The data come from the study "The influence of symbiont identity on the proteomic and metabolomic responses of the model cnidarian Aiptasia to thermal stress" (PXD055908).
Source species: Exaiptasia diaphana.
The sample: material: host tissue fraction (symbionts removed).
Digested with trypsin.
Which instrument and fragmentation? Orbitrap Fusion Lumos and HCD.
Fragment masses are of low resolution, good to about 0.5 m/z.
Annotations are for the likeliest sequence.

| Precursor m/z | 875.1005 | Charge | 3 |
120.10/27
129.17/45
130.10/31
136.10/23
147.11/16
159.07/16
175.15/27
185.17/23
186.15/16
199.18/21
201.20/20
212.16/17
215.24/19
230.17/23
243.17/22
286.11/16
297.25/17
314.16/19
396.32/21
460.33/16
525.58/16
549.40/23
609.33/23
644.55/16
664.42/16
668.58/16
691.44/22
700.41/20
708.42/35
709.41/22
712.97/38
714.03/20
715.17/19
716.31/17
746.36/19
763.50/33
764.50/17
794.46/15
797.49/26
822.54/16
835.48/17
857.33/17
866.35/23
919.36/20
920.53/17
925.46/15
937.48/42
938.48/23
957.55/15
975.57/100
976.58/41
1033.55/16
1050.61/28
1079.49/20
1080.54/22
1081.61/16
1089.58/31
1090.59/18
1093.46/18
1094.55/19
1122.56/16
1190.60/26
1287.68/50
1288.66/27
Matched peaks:
175.15,y1
549.40,y5
763.50,y7
975.57,y9
1089.58,y10
1190.60,y11
1287.68,y12
644.55,y12++
212.16,b4++
609.33,b5
708.42,b6
937.48,b8
1050.61,b9
1094.55,b20++
957.55,y9-H2O
1033.55,b9-NH3
159.07,Imm-W
764.50,y7 13C
938.48,b8 13C
976.58,y9 13C
1090.59,y10 13C
1288.66,y12 13C
Candidates, best first:
- [Carbamidomethyl]-GHNGWVTQIATNPTNPDTILSSSR [low, 50%]
- GH[Carbamidomethyl]NGWVTQIATNPTNPDTILSSSR [very low, 20%]
The fragments leave the site open.